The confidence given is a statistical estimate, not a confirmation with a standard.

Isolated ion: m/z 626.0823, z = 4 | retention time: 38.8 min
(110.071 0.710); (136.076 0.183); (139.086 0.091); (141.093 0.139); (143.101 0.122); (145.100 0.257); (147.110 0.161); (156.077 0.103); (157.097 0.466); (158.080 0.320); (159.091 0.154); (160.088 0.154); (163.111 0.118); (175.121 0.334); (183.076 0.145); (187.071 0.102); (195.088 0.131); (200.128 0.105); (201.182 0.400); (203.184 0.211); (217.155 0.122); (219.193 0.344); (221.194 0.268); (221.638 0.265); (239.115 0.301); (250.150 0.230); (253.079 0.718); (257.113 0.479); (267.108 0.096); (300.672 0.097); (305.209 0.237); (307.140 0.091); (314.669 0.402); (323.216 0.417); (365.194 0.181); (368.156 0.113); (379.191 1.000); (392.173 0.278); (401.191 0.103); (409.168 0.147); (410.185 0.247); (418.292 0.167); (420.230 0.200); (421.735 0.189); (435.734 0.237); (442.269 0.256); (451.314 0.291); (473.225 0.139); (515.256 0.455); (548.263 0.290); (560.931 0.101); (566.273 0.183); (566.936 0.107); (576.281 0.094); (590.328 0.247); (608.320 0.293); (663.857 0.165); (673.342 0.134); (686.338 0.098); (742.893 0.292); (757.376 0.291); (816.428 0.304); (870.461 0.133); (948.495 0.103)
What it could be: {"(+304.21)-HGEEIFGTFTMK(+304.21)PNER": 0.99}
Mods: an iTRAQ 8-plex tag on the N-terminus and an iTRAQ 8-plex tag on K12
Calculated mass: 2500.2994 Da
Bond coverage: 10 of 15
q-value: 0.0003
Taxon: Penaeus vannamei
Precursor neutral mass: 2500.300 Da
Peak assignments:
mz,ion
110.07,imm H
175.12,y1
221.64,b1^2
250.15,b2^2
314.67,b3^2
379.19,b4^2
435.73,b5^2
442.27,b1
515.26,y4
590.33,y7^2
663.86,y8^2
742.89,y10^2
757.38,b4
816.43,y11^2
870.46,b5

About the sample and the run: The biological source of the sample is Penaeus vannamei. The peptides come from proteins digested with trypsin. Instrument = Q Exactive HF.